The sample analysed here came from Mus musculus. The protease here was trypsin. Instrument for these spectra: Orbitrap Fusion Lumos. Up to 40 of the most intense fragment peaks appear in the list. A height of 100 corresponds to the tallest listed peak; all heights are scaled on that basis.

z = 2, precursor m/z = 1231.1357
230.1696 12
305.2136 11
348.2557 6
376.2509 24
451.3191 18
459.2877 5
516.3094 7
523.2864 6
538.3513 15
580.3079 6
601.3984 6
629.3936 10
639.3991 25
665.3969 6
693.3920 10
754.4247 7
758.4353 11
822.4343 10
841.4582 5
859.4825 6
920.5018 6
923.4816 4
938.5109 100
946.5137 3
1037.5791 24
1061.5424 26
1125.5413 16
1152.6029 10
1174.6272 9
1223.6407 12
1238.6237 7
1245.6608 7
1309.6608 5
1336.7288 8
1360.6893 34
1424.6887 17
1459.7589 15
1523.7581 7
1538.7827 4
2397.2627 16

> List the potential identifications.
[+304.2071]-AM[+15.9949]GIETSDIADVPSDTSK[+304.2071]
Match confidence: firm

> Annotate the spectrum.
cleaved tag at 305.2136, a1 at 348.2557, b1 at 376.2509, y1 at 451.3191, b2-CH4SO at 459.2877, b3-CH4SO at 516.3094, b2 at 523.2864, y2 at 538.3513, b3 at 580.3079, b4-CH4SO at 629.3936, y3 at 639.3991, a4 at 665.3969, b4 at 693.3920, y4 at 754.4247, b5-CH4SO at 758.4353, b5 at 822.4343, y5 at 841.4582, b6-CH4SO at 859.4825, y6-H2O at 920.5018, b6 at 923.4816, y6 at 938.5109, b7-CH4SO at 946.5137, y7 at 1037.5791, b8-CH4SO at 1061.5424, b8 at 1125.5413, y8 at 1152.6029, b9-CH4SO at 1174.6272, y9 at 1223.6407, b9 at 1238.6237, b10-CH4SO at 1245.6608, b10 at 1309.6608, y10 at 1336.7288, b11-CH4SO at 1360.6893, b11 at 1424.6887, b12-CH4SO at 1459.7589, b12 at 1523.7581, y12 at 1538.7827

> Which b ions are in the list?
b1, b2, b3, b4, b5, b6, b8, b9, b10, b11 and b12.

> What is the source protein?
1-phosphatidylinositol 4,5-bisphosphate phosphodiesterase (Plcb4, Q91UZ1), residues 854 to 871.